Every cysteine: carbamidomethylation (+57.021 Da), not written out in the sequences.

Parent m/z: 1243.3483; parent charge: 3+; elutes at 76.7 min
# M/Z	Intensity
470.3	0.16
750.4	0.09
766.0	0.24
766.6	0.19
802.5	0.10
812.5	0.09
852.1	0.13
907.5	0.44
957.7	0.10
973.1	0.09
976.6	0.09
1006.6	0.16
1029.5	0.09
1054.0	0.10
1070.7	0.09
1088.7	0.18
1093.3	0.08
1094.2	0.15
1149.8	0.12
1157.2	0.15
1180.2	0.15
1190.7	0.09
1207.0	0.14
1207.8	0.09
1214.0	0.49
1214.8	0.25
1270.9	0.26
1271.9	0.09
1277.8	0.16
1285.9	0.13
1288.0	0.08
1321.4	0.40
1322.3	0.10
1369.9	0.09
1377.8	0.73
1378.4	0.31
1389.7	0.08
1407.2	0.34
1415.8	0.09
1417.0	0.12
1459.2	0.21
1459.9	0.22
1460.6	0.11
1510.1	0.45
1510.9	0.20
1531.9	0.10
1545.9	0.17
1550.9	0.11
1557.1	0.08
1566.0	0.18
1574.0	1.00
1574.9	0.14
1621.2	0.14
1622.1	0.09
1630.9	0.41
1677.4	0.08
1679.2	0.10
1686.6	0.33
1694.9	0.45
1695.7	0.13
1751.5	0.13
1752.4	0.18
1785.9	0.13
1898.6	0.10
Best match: NLLEIQTYITILQQIIQTAPQVSLVTGGMREEK [90%]
Modified residues: none
Elemental formula: C165H279N43O52S
Calculated monoisotopic mass: 3727.0230 Da
Precursor mass error: +0.0 ppm
Backbone bonds with an ion: 11 of 32
From protein: Filensin (Bfsp1, Q02435)
Position in protein: 172-204
Measured neutral mass: 3727.023 Da
Residues the ladder does not order: N1-L3, I5-T7, Y8-I9, T10-I11, I15-Q17, T18-L24, T26-K33
Labelled peaks: 470.3 -> b4; 766.0 -> y14 2+ or y21-H2O 3+; 812.5 -> b7; 852.1 -> y16 2+; 907.5 -> y8; 957.7 -> b8-H2O; 1006.6 -> y9; 1029.5 -> y19 2+; 1070.7 -> b9-H2O; 1088.7 -> b9; 1093.3 -> y20 2+; 1157.2 -> y21 2+; 1214.0 -> y22 2+; 1415.8 -> b12 or y13-H2O; 1459.2 -> y26 2+; 1621.2 -> y29-H2O 2+; 1694.9 -> y30 2+

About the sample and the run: Taxonomy: Rattus norvegicus. Sample conditions: strain: Brown Norway; material: retina. Proteins were subjected to digestion with trypsin. Instrument = LTQ Orbitrap Velos. Fragment tolerance: 0.5 m/z.